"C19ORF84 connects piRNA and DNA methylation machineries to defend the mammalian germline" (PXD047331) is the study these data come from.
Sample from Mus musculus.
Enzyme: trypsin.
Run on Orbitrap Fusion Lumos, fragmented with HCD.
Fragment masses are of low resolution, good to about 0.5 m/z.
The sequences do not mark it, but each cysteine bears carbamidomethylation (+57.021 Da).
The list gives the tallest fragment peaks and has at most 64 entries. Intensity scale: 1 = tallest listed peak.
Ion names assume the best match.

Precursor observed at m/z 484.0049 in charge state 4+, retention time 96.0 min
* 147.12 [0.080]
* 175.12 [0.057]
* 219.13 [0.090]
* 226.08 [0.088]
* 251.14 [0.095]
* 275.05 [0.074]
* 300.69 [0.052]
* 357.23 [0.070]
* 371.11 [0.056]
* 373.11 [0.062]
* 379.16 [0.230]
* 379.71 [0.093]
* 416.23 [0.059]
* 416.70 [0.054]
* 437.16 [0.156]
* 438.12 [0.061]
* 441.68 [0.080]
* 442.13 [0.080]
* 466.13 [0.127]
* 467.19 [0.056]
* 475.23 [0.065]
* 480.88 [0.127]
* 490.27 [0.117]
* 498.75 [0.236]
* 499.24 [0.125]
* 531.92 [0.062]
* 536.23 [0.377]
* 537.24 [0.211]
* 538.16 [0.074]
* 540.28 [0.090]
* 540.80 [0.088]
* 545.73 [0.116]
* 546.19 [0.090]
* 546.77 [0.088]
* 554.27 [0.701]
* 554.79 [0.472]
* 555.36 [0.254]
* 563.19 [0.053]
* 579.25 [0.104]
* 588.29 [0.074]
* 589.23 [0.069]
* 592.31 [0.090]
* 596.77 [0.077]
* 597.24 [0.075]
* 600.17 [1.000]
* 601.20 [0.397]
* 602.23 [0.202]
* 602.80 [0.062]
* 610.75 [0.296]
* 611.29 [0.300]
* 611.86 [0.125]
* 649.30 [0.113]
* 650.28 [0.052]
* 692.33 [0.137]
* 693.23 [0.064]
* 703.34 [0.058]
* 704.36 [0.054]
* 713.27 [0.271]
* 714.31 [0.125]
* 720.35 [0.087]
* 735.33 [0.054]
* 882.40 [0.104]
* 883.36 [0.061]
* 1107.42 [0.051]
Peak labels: y1 (175.12), y3 (437.16), y3++ (219.13), y4 (600.17), y4++ (300.69), y5 (713.27), y5++ (357.23), b2 (251.14), b6 (735.33), b7 (882.40), b7++ (441.68), b8++ (490.27), b9 (1107.42), b9++ (554.27), b10++ (611.29), b4-H2O (475.23), b5-H2O (588.29), b9-NH3++ or b9-H2O++ (545.73), y3 isotope (438.12), y4 isotope (601.20), y5 isotope (714.31), b7 isotope (883.36)
Top hit: IHNKLEFPQIIYM[Oxidation]DR [99%]
Formula: C88H137N23O24S | Precursor mass error: -1.2 ppm | Cleavages seen: 9 of 14 | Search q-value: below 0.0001 | Protein: Ubiquitin carboxyl-terminal hydrolase 28 (Usp28, Q5I043) | Position in protein: 383-397 | Taxon: Mus musculus